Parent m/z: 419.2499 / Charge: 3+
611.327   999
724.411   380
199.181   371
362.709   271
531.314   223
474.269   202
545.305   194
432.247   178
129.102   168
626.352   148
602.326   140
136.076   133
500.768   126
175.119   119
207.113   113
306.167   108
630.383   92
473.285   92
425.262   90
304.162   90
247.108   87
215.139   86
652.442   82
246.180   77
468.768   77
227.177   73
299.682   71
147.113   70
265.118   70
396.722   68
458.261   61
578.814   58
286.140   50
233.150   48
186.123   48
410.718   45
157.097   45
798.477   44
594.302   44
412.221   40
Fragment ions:
mz,ion
147.113,y1
246.180,y2
432.247,y4
531.314,y5
630.383,y6
798.477,y8
215.139,b2
458.261,b4
626.352,b6
129.102,y1-H2O
First choice: LTKDPAVVGEVK (confidence 99%)
Formula: C56H98N14O18 | Calculated mass: 1254.7184 Da | Intensity explained: 21% | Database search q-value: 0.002 | Protein match: NADH-quinone oxidoreductase subunit B (nuoB, A0A1M6KVK7) | Location: 13-24 | Observed mass: 1254.728 Da

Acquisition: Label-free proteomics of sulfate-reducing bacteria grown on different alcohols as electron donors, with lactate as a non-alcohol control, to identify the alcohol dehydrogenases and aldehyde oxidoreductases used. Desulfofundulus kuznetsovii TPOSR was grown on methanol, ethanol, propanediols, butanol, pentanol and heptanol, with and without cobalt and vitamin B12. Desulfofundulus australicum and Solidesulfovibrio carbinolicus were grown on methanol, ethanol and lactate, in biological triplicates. Conditions of this sample: organism: Desulfofundulus kuznetsovii; strain: TPOSR; material: cells; genotype: wild type; treatment: electron donor: lactate (control); dose: 20 mM; time: mid-exponential phase; setting: 55 °C. Digestion of the proteins employed trypsin. Fragmentation by HCD; spectra measured on Orbitrap Exploris 480.